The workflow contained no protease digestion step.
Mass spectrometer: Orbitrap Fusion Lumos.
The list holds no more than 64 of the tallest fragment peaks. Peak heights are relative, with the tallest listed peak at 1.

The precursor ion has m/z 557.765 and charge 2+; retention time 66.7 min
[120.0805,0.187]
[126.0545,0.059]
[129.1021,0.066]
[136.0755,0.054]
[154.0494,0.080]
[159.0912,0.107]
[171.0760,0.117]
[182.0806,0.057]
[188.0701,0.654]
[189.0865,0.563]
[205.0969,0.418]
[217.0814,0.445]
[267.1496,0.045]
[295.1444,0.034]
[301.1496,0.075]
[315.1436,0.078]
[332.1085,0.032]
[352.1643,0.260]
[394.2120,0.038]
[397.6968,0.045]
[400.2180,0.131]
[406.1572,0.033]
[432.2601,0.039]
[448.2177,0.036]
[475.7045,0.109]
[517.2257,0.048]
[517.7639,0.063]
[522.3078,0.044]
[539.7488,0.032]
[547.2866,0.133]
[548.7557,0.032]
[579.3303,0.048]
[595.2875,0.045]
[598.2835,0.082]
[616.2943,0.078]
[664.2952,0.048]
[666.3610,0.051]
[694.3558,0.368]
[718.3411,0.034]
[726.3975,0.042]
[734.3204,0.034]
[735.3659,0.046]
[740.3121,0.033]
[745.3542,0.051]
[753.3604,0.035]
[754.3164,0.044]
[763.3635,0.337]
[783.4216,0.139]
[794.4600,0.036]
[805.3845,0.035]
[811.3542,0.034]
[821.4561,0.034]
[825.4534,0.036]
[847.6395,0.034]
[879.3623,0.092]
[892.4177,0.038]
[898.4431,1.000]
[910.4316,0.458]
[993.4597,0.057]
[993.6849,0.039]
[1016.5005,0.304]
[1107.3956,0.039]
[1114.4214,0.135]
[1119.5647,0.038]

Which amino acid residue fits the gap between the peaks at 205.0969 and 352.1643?
The spacing comes out at 147.0674. That corresponds to phenylalanine (F), residue mass 147.0684.

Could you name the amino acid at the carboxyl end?
Tryptophan, i.e. W.

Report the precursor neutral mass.
Taking the proton mass 1.00728 off the m/z and then multiplying by 2 gives 1113.515 Da.

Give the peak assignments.
y7+ = 898.4431, a2+ = 189.0865, b8+ = 910.4316, b2+ = 217.0814, y1+ = 205.0969, b7+ = 763.3635, y2+ = 352.1643, immonium F = 120.0805, y6+ = 783.4216, internal-DGKV = 400.2180, immonium W = 159.0912, b6-H2O+ = 598.2835, b6+ = 616.2943, internal-DGK = 301.1496, b7-H2O+ = 745.3542, b5+ = 517.2257, a7+ = 735.3659, internal-FF-CO = 267.1496, internal-KVFF = 522.3078, y5+ = 726.3975, internal-GKVF = 432.2601, internal-VFF = 394.2120, b8-H2O+ = 892.4177, internal-FF = 295.1444, parent-H2O++ = 548.7557, b3+ = 332.1085

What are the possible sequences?
SEDGKVFFW
Est. probability: 99%
Alternatives: none

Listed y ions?
y1, y2, y5, y6 and y7.